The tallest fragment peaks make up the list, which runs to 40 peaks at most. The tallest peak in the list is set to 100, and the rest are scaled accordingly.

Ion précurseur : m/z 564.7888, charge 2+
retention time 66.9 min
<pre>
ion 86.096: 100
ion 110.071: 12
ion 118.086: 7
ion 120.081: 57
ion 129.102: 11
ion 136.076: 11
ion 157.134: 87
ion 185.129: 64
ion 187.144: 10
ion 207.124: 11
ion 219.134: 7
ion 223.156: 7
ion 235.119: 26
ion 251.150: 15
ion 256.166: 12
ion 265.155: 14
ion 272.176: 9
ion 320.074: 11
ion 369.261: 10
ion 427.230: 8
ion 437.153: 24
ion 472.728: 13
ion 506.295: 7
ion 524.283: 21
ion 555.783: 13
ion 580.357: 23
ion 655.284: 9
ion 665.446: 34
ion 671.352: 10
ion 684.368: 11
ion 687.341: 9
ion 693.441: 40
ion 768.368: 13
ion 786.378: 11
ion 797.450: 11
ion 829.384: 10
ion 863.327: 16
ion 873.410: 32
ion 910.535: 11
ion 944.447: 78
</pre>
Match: ALASDFPHISA (0.99)
Chemical formula: C51H77N13O16
Mass error: +1.7 ppm
Bonds covered: 6 of 10
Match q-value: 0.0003
Species: Homo sapiens
Measured neutral mass: 1127.563 Da
What each peak is: 427.230 is y4, 524.283 is y5, 671.352 is y6, 786.378 is y7, 873.410 is y8, 944.447 is y9, 472.728 is y9++, 185.129 is b2, 256.166 is b3, 768.368 is y7-H2O, 157.134 is a2, 555.783 is p-H2O++, 207.124 is internal PH-CO, 223.156 is internal HI-CO, 235.119 is internal PH, 251.150 is internal HI, 86.096 is Imm-L/I, 110.071 is Imm-H, 120.081 is Imm-F

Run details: The sample derives from Homo sapiens. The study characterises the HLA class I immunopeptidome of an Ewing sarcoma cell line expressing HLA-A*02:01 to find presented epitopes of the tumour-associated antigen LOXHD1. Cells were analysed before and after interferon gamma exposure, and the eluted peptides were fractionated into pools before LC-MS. Experimental condition: run type: fraction series; strain: SK-N-MC expressing HLA-A*02:01; material: cells; health: Ewing sarcoma; treatment: interferon gamma; dose: 100 IU/mL; time: 24 h; extract: HLA class I peptides (bb7.2 immunoprecipitation); fraction: 2. Protease digestion: not performed. Fragment spectra were generated by HCD and measured on Orbitrap Fusion.